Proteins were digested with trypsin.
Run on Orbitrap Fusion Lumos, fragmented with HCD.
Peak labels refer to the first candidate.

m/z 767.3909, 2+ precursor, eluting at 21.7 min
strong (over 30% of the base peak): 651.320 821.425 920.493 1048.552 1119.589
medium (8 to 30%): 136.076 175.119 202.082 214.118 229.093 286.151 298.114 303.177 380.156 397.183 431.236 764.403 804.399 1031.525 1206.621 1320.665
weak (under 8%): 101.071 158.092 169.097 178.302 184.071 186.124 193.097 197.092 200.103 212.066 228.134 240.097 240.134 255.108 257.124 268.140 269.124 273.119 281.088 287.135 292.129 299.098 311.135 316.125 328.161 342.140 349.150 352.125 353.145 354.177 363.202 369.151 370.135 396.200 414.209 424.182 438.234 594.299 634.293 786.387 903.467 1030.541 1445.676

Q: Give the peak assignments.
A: [(101.07, "Q immonium"), (136.08, "Y immonium"), (158.09, "y1-NH3"), (175.12, "y1"), (184.07, "internal-NS-H2O"), (186.12, "a2"), (197.09, "b2-NH3"), (200.10, "internal-AQ"), (202.08, "internal-NS"), (214.12, "b2"), (228.13, "internal-QV"), (229.09, "internal-NN"), (255.11, "internal-NSA-H2O"), (257.12, "internal-QQ"), (269.12, "internal-SAQ-H2O"), (273.12, "internal-NSA"), (286.15, "y2-NH3"), (287.14, "internal-SAQ"), (292.13, "internal-YQ"), (298.11, "internal-NNS-H2O"), (303.18, "y2"), (311.14, "b3-NH3"), (316.13, "internal-NNS"), (328.16, "b3"), (349.15, "internal-GYQ"), (397.18, "b4-H2O"), (414.21, "y3-NH3"), (431.24, "y3"), (594.30, "y4"), (634.29, "y5-NH3"), (651.32, "y5"), (764.40, "y6"), (804.40, "y7-NH3"), (821.43, "y7"), (903.47, "y8-NH3"), (920.49, "y8"), (1031.53, "y9-NH3"), (1048.55, "y9"), (1119.59, "y10"), (1206.62, "y11"), (1320.67, "y12")]

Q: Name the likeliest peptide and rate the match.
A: VNNSAQVGLGYQQR 99%

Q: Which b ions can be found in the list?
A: b2 and b3.

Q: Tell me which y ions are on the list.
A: y1, y2, y3, y4, y5, y6, y7, y8, y9, y10, y11 and y12.

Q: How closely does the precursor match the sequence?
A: -1.5 ppm, based on a calculated m/z of 767.3921.

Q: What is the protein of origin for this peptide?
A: Voltage-dependent anion-selective channel protein 3 (O3P69_020226, A0AAW0TLF0), residues 236 to 249.